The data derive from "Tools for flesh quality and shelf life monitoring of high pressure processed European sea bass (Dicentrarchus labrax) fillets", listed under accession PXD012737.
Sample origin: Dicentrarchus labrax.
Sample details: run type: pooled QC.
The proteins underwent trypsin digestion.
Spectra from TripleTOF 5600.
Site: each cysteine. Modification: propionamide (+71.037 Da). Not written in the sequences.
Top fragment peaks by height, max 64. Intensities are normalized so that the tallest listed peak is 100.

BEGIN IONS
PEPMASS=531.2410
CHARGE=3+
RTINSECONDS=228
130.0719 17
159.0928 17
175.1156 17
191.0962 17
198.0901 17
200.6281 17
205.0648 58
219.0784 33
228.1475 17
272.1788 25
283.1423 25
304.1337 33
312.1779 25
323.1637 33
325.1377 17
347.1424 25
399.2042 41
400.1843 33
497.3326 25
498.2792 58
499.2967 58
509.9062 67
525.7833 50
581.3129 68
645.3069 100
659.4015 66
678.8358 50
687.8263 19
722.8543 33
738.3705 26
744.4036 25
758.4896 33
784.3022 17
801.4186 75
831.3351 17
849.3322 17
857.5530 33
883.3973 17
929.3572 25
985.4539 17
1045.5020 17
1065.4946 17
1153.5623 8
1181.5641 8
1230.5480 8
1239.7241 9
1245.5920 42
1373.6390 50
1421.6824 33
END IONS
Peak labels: 175.1156 [y1]; 312.1779 [y2]; 399.2042 [y3]; 498.2792 [y4]; 645.3069 [y5]; 323.1637 [y5++]; 801.4186 [y7]; 1245.5920 [y11]; 1373.6390 [y12]; 722.8543 [y13++]; 219.0784 [b2]; 347.1424 [b3]; 581.3129 [y5-CH4SO]; 283.1423 [b3-CH4SO]; 509.9062 [parent-CH4SO+++]; 304.1337 [int. GVM[Oxidation]]; 159.0928 [immonium W]
What it could be:
* M[Oxidation]AQSNGWGVM[Oxidation]VSHR (very strong, 99%)
Mods: oxidation on M1 and oxidation on M10 | Chemical formula: C65H102N22O21S2 | Monoisotopic mass: 1590.7031 Da | Explained intensity: 48% | Backbone bonds with an ion: 9 of 13 | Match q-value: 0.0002 | From protein: phosphopyruvate hydratase (eno1a, A0A8C4I1K9) | Order not fixed by the main ion series: S4-W7, G8-V9